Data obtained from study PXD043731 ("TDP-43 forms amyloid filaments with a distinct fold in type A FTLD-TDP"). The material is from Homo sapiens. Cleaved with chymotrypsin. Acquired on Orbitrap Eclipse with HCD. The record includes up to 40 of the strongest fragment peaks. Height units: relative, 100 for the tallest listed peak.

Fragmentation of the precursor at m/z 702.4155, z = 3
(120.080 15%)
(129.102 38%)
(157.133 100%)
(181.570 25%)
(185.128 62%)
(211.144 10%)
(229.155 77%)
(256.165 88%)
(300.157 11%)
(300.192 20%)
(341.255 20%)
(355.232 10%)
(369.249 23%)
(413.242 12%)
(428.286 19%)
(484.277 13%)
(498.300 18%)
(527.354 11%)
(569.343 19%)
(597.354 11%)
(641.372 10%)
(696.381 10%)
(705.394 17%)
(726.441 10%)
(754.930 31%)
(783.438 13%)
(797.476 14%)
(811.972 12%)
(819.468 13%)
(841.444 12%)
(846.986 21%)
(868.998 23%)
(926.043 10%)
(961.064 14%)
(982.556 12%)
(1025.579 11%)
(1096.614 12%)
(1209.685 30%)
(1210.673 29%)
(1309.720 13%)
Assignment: ALAIVEALNGKEVAAQVKAPL (99%)
Modifications: none; Chemical formula: C95H165N25O28; Calculated monoisotopic mass: 2104.2256 Da; Mass error: -0.4 ppm; Share of listed intensity explained: 60%; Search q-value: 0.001; From protein: Parkinson disease protein 7 (PARK7, Q99497); Species: Homo sapiens; Observed mass: 2104.225 Da
Peaks accounted for:
(120.080 15%) "?"
(129.102 38%) "?"
(157.133 100%) "a(2)"
(181.570 25%) "?"
(185.128 62%) "b(2)"
(211.144 10%) "y(2)-H2O"
(229.155 77%) "y(2)"
(256.165 88%) "b(3)"
(300.157 11%) "internal VEA"
(300.192 20%) "y(3)"
(341.255 20%) "a(4)"
(355.232 10%) "?"
(369.249 23%) "b(4)"
(413.242 12%) "internal AIVE"
(428.286 19%) "y(4)"
(484.277 13%) "?"
(498.300 18%) "?"
(527.354 11%) "y(5)"
(569.343 19%) "?"
(597.354 11%) "b(6)"
(641.372 10%) "?"
(696.381 10%) "?"
(705.394 17%) "?"
(726.441 10%) "y(7)"
(754.930 31%) "?"
(783.438 13%) "?"
(797.476 14%) "?"
(811.972 12%) "?"
(819.468 13%) "y(16)++"
(841.444 12%) "?"
(846.986 21%) "?"
(868.998 23%) "y(17)++"
(926.043 10%) "?"
(961.064 14%) "y(19)++"
(982.556 12%) "?"
(1025.579 11%) "?"
(1096.614 12%) "?"
(1209.685 30%) "b(12)"
(1210.673 29%) "?"
(1309.720 13%) "?"